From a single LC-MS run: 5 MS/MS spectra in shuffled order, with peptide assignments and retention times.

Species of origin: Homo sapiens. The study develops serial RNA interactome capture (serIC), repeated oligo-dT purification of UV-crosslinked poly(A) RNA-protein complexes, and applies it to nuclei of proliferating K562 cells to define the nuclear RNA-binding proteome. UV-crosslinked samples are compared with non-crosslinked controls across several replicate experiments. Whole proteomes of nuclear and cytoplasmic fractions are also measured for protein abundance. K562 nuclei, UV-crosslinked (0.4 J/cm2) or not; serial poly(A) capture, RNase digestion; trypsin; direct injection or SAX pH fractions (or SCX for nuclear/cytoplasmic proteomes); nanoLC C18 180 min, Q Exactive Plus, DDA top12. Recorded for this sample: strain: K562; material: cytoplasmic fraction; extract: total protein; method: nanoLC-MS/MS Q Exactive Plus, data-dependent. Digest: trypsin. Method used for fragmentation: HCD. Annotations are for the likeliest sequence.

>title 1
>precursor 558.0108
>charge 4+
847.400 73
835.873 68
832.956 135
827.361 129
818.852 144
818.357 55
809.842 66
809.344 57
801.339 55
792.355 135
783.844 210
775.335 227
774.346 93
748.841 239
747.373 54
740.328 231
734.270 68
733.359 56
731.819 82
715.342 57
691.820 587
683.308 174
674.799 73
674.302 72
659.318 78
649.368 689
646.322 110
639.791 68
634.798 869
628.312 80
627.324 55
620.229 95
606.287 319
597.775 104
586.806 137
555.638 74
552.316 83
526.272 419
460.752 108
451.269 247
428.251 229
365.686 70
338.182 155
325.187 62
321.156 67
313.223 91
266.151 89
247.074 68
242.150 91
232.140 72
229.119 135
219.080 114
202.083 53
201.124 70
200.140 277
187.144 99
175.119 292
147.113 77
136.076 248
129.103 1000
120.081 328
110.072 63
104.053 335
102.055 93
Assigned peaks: 104.053 [imm. M]; 136.076 [imm. Y]; 175.119 [y1]; 200.140 [b2]; 201.124 [ID-CO internal]; 202.083 [SN internal]; 219.080 [MS internal]; 229.119 [ID internal]; 247.074 [DM internal]; 313.223 [b3]; 321.156 [y2-NH3]; 325.187 [y5++]; 338.182 [y2]; 428.251 [b4]; 451.269 [y3]; 460.752 [y7++]; 526.272 [y8++]; 552.316 [y4]; 597.775 [y9-NH3++]; 606.287 [y9++]; 628.312 [b6-H2O]; 634.798 [y10++]; 646.322 [b6]; 649.368 [y5]; 683.308 [y11-NH3++]; 691.820 [y11++]; 715.342 [b7-H2O]; 733.359 [b7]; 740.328 [y12-NH3++]; 747.373 [y6-NH3]; 748.841 [y12++]; 783.844 [y13-NH3++]; 792.355 [y13++]; 827.361 [y14-NH3++]; 835.873 [y14++]; 847.400 [b8]
Assignment: AKIDMSSNNGC(cam)MRDPTLYR - 98%
Elution time: 49.5 minutes

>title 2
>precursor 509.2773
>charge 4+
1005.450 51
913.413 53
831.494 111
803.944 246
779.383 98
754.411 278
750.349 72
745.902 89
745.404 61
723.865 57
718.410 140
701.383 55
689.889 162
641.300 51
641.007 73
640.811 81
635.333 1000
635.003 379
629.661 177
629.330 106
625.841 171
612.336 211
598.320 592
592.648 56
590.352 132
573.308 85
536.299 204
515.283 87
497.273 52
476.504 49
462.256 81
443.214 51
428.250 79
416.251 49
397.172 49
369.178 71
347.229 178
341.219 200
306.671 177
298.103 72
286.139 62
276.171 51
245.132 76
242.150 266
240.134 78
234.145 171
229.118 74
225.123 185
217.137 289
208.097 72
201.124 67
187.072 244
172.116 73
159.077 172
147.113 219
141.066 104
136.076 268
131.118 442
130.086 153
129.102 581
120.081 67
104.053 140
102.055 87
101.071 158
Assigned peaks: 101.071 [imm. Q]; 102.055 [imm. E]; 129.102 [y1-H2O]; 130.086 [y1-NH3]; 136.076 [imm. Y]; 147.113 [y1]; 225.123 [b2-NH3]; 234.145 [y2]; 242.150 [b2]; 286.139 [GEV internal]; 347.229 [y3]; 416.251 [y7++]; 462.256 [y4]; 536.299 [y13+++]; 590.352 [y5]; 598.320 [y15+++]; 625.841 [y10++]; 641.007 [y16+++]; 689.889 [y11++]; 701.383 [y6-NH3]; 718.410 [y6]; 745.404 [y12-H2O++]; 745.902 [y12-NH3++]; 754.411 [y12++]; 803.944 [y13++]; 831.494 [y7]
Assignment: LQGEVEKYQQLQKDLSK - 99%
Elution time: 60.7 minutes

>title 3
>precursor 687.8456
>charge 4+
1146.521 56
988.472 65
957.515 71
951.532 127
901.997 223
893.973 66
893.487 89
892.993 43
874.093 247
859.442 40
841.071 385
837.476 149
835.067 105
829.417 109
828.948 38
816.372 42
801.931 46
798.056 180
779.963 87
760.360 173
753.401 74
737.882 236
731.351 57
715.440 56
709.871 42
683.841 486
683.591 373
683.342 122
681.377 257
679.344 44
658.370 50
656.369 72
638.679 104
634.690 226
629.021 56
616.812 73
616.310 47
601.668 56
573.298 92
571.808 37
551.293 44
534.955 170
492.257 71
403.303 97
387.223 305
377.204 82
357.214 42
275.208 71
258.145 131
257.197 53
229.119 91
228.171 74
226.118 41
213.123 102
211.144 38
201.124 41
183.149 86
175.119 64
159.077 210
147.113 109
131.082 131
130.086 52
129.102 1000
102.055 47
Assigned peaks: 102.055 [imm. E]; 175.119 [y1]; 211.144 [b2-NH3]; 228.171 [b2]; 357.214 [b3]; 387.223 [y6++]; 492.257 [y14+++]; 534.955 [y15+++]; 551.293 [y10++]; 573.298 [y16+++]; 616.310 [y17+++]; 616.812 [y11++]; 683.342 [precursor-H2O++++]; 683.591 [precursor-NH3++++]; 683.841 [precursor-NH3++++ iso1]; 731.351 [y20+++]; 737.882 [y14++]; 760.360 [y21+++]; 798.056 [y22+++]; 801.931 [y15++]; 841.071 [y23+++]; 859.442 [y16++]; 874.093 [y24+++]; 988.472 [b19++]; 1146.521 [b10]
Assignment: KVELSESEEDKGGKMAAADSVQQRR - 99%
Elution time: 21.6 minutes

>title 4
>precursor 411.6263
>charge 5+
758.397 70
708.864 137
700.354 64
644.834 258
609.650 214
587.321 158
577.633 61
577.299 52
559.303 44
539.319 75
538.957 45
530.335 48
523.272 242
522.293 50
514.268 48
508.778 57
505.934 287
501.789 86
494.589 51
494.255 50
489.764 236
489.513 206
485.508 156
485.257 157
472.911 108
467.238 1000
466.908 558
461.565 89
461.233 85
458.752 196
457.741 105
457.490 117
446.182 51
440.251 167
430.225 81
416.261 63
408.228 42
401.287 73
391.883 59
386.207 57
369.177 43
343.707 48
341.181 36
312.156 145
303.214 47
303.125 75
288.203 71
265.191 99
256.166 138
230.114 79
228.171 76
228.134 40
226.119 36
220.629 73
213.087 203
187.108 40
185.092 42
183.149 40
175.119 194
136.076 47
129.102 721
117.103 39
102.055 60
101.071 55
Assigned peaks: 101.071 [imm. Q]; 102.055 [imm. E]; 175.119 [y1]; 220.629 [b4++]; 228.171 [b2]; 312.156 [PDV internal]; 341.181 [KPD internal]; 343.707 [y5++]; 391.883 [y9+++]; 408.228 [y6++]; 416.261 [y3]; 430.225 [y10+++]; 440.251 [b4]; 458.752 [y7++]; 472.911 [y11+++]; 505.934 [y12+++]; 514.268 [y8-H2O++]; 522.293 [b5-NH3]; 523.272 [y8++]; 538.957 [y13+++]; 539.319 [b5]; 577.299 [y14+++]; 577.633 [y14+++ iso1]; 587.321 [y9++]; 609.650 [y15+++]; 644.834 [y10++]; 700.354 [y11-NH3++]; 708.864 [y11++]; 758.397 [y12++]
Assignment: VKPDVVQDKETERNLQR - 99%
Elution time: 20.3 minutes

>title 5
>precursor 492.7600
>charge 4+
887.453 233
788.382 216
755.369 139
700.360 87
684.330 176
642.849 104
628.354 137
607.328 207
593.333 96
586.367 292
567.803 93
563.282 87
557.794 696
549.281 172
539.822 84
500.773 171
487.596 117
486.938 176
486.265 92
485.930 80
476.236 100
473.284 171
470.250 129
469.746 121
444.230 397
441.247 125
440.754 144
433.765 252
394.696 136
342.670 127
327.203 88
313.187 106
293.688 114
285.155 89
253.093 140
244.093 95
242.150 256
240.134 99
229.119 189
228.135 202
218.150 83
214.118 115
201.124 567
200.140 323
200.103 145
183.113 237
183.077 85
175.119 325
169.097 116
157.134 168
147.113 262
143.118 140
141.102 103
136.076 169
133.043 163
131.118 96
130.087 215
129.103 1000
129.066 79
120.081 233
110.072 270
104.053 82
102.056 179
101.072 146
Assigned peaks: 101.072 [imm. Q]; 110.072 [imm. H]; 133.043 [imm. C(cam)]; 175.119 [y1]; 242.150 [b2]; 285.155 [AVN internal]; 313.187 [b3]; 327.203 [VNI internal]; 394.696 [y6++]; 441.247 [b4]; 444.230 [y7++]; 473.284 [y4-H2O]; 500.773 [y8++]; 549.281 [y9-NH3++]; 557.794 [y9++]; 607.328 [y10++]; 628.354 [y5]; 642.849 [y11++]; 684.330 [b6]; 700.360 [y12++]; 755.369 [b7]; 788.382 [y6]; 887.453 [y7]
Assignment: LQAQQDAVNIVC(cam)HSKTR - 99%
Elution time: 41.6 minutes